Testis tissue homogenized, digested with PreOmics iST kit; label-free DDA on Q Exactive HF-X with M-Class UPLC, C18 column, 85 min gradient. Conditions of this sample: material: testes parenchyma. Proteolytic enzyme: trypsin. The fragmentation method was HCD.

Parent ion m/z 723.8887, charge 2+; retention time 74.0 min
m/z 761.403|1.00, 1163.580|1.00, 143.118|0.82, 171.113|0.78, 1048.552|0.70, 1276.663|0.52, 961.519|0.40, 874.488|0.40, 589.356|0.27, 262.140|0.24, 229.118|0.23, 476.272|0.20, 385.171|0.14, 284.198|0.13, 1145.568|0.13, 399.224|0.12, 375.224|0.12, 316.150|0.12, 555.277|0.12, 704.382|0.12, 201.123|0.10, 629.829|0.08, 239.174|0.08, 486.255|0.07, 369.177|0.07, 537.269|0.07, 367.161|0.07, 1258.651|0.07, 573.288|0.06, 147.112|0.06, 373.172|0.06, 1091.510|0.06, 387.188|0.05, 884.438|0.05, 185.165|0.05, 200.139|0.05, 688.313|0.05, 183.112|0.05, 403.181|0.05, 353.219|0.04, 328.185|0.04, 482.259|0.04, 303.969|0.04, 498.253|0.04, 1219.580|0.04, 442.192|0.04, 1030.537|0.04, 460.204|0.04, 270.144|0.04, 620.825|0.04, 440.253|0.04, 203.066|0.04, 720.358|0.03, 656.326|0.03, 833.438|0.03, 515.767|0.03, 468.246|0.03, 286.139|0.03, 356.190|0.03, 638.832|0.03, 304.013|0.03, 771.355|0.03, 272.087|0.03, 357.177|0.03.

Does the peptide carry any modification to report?
None to report.

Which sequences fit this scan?
AVIDSSIGDLTIDK
Certainty: 99%

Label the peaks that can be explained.
143.118 is a2 | 147.112 is y1 | 171.113 is b2 | 183.112 is int(SI-H2O) | 201.123 is int(SI) | 203.066 is int(DS) | 229.118 is int(ID) | 262.140 is y2 | 284.198 is b3 | 286.139 is int(IGD) | 316.150 is int(IDS) | 328.185 is int(VID) | 373.172 is int(SIGD) | 375.224 is y3 | 387.188 is int(GDLT) | 399.224 is b4 | 403.181 is int(IDSS) | 468.246 is b5-H2O | 476.272 is y4 | 486.255 is b5 | 555.277 is b6-H2O | 573.288 is b6 | 589.356 is y5 | 629.829 is y12-H2O++ | 638.832 is y12++ | 704.382 is y6 | 761.403 is y7 | 874.488 is y8 | 961.519 is y9 | 1030.537 is y10-H2O | 1048.552 is y10 | 1145.568 is y11-H2O | 1163.580 is y11 | 1258.651 is y12-H2O | 1276.663 is y12

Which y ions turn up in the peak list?
y1, y2, y3, y4, y5, y6, y7, y8, y9, y10, y11 and y12.

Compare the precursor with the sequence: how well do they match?
From the calculated m/z, 723.8879, an error of +1.0 ppm follows.